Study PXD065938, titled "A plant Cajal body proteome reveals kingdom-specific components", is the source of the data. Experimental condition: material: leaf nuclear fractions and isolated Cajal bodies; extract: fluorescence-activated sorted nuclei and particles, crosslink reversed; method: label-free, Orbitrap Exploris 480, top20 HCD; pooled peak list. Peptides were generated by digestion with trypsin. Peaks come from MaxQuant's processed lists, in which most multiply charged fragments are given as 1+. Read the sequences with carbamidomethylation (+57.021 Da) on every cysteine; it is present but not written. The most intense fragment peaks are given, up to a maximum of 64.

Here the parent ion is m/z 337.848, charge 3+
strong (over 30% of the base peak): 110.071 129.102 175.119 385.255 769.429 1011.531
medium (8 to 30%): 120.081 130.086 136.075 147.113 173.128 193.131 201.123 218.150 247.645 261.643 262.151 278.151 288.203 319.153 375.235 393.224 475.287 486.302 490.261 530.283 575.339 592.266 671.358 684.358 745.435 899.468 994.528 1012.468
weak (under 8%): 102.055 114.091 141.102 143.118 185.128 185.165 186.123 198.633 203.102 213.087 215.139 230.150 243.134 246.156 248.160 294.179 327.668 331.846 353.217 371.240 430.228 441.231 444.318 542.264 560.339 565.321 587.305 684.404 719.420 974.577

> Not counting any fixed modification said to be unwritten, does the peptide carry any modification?
No modification to report.

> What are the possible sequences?
RLDHDLSR, probability 95%

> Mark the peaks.
ion	m/z
precursor+	1011.531
immonium H	110.071
y1+	175.119
y4+	490.261
b5++	319.153
y3+	375.235
b4++	261.643
y2+	262.151
precursor-H2O+++	331.846

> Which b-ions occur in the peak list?
b4 and b5.